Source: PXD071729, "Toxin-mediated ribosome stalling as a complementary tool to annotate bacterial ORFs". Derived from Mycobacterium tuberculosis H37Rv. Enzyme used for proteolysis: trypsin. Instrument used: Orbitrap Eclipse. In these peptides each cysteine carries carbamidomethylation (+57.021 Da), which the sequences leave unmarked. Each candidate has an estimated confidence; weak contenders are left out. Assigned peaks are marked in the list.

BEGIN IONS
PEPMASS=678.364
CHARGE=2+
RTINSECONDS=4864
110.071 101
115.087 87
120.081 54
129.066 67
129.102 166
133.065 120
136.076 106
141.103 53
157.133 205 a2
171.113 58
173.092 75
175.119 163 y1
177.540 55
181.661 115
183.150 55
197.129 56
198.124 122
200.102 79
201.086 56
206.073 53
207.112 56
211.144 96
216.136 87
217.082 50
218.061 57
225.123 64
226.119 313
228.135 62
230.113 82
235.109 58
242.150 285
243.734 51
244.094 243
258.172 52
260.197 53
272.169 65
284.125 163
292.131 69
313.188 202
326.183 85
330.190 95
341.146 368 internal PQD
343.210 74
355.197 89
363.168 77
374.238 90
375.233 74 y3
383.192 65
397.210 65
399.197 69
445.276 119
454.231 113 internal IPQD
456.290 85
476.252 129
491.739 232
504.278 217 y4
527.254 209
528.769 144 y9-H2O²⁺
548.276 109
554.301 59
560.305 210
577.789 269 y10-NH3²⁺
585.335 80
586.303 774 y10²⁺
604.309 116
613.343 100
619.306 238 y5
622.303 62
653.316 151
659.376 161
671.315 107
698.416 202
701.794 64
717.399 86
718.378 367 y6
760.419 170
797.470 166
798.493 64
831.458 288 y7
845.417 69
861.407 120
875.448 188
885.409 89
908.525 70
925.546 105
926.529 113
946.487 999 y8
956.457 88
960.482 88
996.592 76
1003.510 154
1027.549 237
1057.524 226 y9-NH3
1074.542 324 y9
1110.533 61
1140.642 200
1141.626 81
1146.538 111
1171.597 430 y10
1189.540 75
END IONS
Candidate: AIPQDLVDETVR
Assignment confidence: confident, 99%
Alternative assignments: none in contention
PTMs: none; Elemental formula: C58H98N16O21; Theoretical neutral mass: 1354.7092 Da; Bond coverage: 9 of 11; Neutral mass: 1354.713 Da
Probable second peptide in the scan: LQAYQLQDAGADTVDANLK (3+, m/z 678.68): 242.150: b2 | 260.197: y2 | 313.188: b3 | 374.238: y3 | 445.276: y4 | 476.252: b4 | 560.305: y5 | 604.309: b5 | 659.376: y6 | 717.399: b6 | 760.419: y7 | 875.448: y8 | 960.482: b8 | 1003.510: y10